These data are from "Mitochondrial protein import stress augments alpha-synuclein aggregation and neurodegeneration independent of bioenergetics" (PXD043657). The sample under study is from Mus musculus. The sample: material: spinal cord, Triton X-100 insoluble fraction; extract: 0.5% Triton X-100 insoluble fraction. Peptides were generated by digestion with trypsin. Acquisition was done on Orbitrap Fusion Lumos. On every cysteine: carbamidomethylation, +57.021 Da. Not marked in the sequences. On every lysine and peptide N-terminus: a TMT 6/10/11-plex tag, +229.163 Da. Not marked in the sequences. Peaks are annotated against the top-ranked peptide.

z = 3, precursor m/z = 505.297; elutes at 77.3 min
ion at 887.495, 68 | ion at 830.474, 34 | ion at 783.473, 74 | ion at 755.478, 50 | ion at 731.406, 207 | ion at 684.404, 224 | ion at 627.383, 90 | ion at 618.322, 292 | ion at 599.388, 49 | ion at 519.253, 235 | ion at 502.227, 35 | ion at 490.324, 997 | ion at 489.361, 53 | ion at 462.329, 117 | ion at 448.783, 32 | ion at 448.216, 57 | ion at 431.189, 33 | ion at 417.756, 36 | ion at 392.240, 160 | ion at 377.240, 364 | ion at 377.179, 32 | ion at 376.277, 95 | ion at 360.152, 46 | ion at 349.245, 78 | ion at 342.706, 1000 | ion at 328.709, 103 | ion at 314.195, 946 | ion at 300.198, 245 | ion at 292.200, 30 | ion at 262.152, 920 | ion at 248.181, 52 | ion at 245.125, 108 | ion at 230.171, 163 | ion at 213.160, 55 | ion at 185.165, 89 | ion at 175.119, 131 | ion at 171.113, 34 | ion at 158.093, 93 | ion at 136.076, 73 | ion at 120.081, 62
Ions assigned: 175.119 is y1 +R, 262.152 is y2 +S, 377.179 is y3 +D, 448.216 is y4 +A, 519.253 is y5 +A, 618.322 is y6 +V, 731.406 is y7 +I, 830.474 is y8 +V, 887.495 is y9 +G, 377.240 is b1 +F, 490.324 is b2 +L, 627.383 is b3 +H, 314.195 is b3(2+), 684.404 is b4 +G, 342.706 is b4(2+), 783.473 is b5 +V, 392.240 is b5(2+), 448.783 is b6(2+) +I, 158.093 is y1-NH3, 245.125 is y2-NH3, 360.152 is y3-NH3, 431.189 is y4-NH3, 502.227 is y5-NH3, 349.245 is a1, 462.329 is a2, 599.388 is a3, 755.478 is a5, 171.113 is int VA, 185.165 is int VI-CO, 213.160 is int VI, 120.081 is imm. F, 230.171 is whole tag
Peptide: FLHGVIVAADSR [firm]
Modified residues: only the fixed ones; Molecular formula: C66[13C]4H113N18[15N]O18; Calculated mass: 1512.8616 Da; Matched intensity: 91%; Bond coverage: 11 of 11; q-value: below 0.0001; Protein match: Proteasome subunit beta type-5 (Psmb5, O55234); Residues: 67-78; Observed mass: 1512.869 Da; Stretches of unproven order: none